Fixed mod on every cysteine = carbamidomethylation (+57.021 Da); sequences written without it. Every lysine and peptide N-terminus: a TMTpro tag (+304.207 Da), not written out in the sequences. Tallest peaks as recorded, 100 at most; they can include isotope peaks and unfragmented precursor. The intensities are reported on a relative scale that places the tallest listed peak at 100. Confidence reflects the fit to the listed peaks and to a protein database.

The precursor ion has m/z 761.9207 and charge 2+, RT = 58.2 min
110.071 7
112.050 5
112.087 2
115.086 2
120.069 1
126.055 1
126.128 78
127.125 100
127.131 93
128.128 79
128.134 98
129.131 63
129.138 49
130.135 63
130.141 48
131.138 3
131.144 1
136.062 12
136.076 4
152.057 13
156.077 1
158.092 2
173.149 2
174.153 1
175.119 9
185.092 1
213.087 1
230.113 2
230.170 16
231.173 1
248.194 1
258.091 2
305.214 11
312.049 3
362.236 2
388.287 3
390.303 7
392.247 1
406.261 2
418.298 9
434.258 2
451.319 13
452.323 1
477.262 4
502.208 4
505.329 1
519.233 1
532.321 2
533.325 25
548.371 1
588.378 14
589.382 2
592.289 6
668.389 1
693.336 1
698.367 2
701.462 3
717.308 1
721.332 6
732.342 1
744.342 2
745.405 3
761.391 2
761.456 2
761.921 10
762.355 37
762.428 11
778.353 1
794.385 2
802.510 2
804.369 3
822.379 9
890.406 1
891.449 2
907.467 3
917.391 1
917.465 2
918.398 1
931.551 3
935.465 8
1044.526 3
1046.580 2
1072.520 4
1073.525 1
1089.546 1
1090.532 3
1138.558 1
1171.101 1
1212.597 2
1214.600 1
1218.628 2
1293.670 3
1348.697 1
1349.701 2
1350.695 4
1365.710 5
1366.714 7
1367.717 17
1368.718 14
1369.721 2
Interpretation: GDDETLHK (99%)
Modified residues: only the fixed ones
Formula: C53[13C]14H109N13[15N]4O22
Precursor mass error: -1.0 ppm
Matched intensity: 75%
Bonds covered: 7 of 7
Protein: Myosin-10 (MYH10, P35580)
Protein positions: 1099-1106
Taxon: Homo sapiens
Measured neutral mass: 1521.827 Da
Order taken from the database: none
Peak labels:
127.125 → reporter ion
128.134 → reporter ion
127.131 → reporter ion
128.128 → reporter ion
126.128 → reporter ion
129.131 → reporter ion
130.135 → reporter ion
129.138 → reporter ion
130.141 → reporter ion
588.378 → y2
451.319 → y1
305.214 → intact tag
762.428 → precursor++ 13C
761.921 → precursor++
822.379 → b5
935.465 → b6
110.071 → imm. H
721.332 → b4
592.289 → b3
1072.520 → b7
477.262 → b2
701.462 → y3
931.551 → y5
131.138 → reporter ion
1044.526 → a7
907.467 → a6
804.369 → b5-H2O
802.510 → y4
1046.580 → y6
794.385 → a5
362.236 → b1
589.382 → y2 13C
131.144 → reporter ion
1073.525 → b7 13C
452.323 → y1 13C
693.336 → a4

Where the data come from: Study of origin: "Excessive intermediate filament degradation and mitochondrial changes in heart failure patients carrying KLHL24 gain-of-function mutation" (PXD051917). The specimen is from Homo sapiens. Protease for the digest: trypsin. Peptides were fragmented with HCD and the spectra were recorded on Orbitrap Exploris 480.